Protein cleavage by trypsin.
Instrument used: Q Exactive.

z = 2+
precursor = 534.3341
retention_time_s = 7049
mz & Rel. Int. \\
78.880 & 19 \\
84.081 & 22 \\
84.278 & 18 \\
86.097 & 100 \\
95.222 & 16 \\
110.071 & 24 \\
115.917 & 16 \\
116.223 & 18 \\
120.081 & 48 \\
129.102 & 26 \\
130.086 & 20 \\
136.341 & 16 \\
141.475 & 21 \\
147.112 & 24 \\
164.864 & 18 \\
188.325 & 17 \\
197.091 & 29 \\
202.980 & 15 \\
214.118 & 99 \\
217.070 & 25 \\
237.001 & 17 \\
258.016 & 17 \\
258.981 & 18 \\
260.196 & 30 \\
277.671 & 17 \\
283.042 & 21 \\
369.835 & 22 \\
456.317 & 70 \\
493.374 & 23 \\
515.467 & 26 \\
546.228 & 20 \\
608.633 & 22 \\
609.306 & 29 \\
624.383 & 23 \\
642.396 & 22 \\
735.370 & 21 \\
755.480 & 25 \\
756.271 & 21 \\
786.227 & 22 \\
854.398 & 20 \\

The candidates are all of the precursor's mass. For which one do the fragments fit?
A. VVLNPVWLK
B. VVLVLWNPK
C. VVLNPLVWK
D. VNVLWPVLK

Which one? D, VNVLWPVLK. Matched b and y fragment ions: 3 for A, 1 for B, 2 for C and 6 for D.

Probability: 99%
Peak labels: [(84.081, "Imm-K-NH3"), (86.097, "Imm-L/I"), (129.102, "y1-H2O"), (130.086, "y1-NH3"), (147.112, "y1"), (197.091, "b2-NH3"), (214.118, "b2"), (260.196, "y2"), (456.317, "y4"), (642.396, "y5"), (755.480, "y6")]